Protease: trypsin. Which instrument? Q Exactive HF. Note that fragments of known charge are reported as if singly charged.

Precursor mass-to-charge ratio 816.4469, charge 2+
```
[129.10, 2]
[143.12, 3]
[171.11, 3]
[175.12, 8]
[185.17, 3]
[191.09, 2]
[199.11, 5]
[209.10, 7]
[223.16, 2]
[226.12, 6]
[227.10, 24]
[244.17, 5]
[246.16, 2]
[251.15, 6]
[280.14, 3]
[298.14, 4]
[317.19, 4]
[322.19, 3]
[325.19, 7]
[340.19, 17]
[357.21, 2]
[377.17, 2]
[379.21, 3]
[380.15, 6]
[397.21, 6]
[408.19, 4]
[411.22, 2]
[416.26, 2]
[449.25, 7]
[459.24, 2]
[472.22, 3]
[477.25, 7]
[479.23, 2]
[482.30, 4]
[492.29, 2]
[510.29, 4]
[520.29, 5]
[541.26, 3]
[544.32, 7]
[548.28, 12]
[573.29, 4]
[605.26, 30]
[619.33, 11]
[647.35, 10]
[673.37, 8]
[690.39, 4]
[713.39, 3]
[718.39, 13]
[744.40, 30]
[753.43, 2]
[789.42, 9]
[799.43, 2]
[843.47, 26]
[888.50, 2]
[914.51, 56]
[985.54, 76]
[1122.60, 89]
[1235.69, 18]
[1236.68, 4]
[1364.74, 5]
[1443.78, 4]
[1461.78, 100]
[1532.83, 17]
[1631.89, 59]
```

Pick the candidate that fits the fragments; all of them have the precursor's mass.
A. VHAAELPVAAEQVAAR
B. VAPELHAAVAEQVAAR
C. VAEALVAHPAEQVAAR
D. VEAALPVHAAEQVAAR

Answer: B

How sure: very high, 99%
Fragment ions:
ion	m/z
y1	175.12
y2	246.16
y3	317.19
y4	416.26
y5	544.32
y6	673.37
y7	744.40
y8	843.47
y9	914.51
y10	985.54
y11	1122.60
y12	1235.69
y13	1364.74
y14	1461.78
y15	1532.83
b2	171.11
b4	397.21
b5	510.29
b6	647.35
b7	718.39
b8	789.42
b9	888.50
y14-H2O	1443.78
a2	143.12
a5	482.30
a7	690.39
precursor	1631.89
int PE-CO	199.11
int HA	209.10
int LH-CO	223.16
int PE	227.10
int LH	251.15
int HAA	280.14
int APE	298.14
int LHA	322.19
int PEL	340.19
int APEL	411.22
int PELH	477.25
int PELHA	548.28